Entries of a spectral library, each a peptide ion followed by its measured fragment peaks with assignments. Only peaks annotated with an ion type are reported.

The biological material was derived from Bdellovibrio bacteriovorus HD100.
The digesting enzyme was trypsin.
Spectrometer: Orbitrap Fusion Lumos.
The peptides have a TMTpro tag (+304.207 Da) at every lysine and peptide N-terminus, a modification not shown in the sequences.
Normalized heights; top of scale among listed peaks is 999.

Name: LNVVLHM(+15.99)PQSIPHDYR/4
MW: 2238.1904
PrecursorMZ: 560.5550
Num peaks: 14
295.637 256 y4(2+)
305.214 336 cleaved tag
313.148 172 PQS internal
338.182 658 y2
344.163 394 y5(2+)
418.298 703 b1
490.811 196 b6(2+)
532.338 918 b2
590.267 375 y4
631.408 481 b3
687.319 999 y5
730.479 425 b4
843.559 356 b5
1112.552 297 y9
Conf.: secure

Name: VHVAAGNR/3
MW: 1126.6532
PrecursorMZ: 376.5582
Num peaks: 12
110.071 442 immonium H
158.092 202 y1-NH3
175.119 543 y1
271.174 282 b2(2+)
305.214 162 cleaved tag
404.283 999 b1
417.221 205 y4
471.231 49 y5-NH3
488.258 729 y5
541.341 296 b2
587.327 202 y6
724.385 57 y7
Conf.: secure

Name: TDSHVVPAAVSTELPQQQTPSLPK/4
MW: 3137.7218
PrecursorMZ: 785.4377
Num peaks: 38
226.118 149 PQ internal
240.134 61 PAA internal
257.124 49 QQ internal
274.690 62 y2(2+)
305.214 55 cleaved tag
339.202 97 LPQ internal
354.176 175 PQQ internal
373.193 336 b4(2+)
422.727 306 b5(2+)
423.273 84 y5(2+)
426.234 36 PAAVS internal
451.319 178 y1
472.261 311 b6(2+)
482.234 121 PQQQ internal
521.287 89 b2
548.372 999 y2
556.306 92 b8(2+)
583.282 62 PQQQT internal
591.825 247 b9(2+)
608.320 77 b3
641.359 204 b10(2+)
661.458 75 y3
675.869 79 b11-H2O(2+)
684.874 70 b11(2+)
717.387 138 a4
726.393 120 b12-H2O(2+)
745.379 154 b4
790.914 212 b13-H2O(2+)
799.920 263 b13(2+)
816.454 37 a5
844.447 223 b5
845.539 496 y5
856.462 80 b14(2+)
943.516 508 b6
946.590 64 y6
1097.085 545 b18(2+)
1281.711 32 b10
1711.916 45 b14
Conf.: secure